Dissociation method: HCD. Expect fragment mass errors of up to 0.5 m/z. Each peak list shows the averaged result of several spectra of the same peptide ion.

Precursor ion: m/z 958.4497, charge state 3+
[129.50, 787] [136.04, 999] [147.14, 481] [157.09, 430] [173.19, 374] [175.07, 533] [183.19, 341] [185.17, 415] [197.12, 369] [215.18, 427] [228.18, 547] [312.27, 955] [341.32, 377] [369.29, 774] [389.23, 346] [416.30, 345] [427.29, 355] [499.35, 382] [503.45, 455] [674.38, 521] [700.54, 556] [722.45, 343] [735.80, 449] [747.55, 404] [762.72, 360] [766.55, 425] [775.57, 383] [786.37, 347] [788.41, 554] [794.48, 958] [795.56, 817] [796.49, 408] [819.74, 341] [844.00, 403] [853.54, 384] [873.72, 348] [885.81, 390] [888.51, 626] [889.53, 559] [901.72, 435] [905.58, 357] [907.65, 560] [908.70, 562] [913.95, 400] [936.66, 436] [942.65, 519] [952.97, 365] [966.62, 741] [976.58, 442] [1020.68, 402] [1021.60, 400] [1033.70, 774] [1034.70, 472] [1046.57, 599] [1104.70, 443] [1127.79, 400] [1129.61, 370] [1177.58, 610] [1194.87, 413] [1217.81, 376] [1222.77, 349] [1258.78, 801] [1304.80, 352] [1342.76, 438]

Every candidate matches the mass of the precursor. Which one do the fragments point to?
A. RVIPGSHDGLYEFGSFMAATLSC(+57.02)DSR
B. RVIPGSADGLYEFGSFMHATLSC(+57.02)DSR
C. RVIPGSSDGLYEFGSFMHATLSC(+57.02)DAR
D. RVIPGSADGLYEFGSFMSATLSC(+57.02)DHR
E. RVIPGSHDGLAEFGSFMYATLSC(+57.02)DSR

The answer is RVIPGSADGLYEFGSFMSATLSC(+57.02)DHR, option D. The b and y ion matches total 7 for A, 15 for B, 3 for C, 18 for D and 8 for E.

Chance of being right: 0.99
Peaks accounted for:
ion	m/z
y1	175.07
y2	312.27
y3	427.29
y5	674.38
y7	888.51
y9	1046.57
y10	1177.58
b3	369.29
b3(2+)	185.17
b9	853.54
b10	966.62
b11	1129.61
b12	1258.78
b15(2+)	775.57
a2	228.18
a3 or b7(2+)	341.32
Y immonium	136.04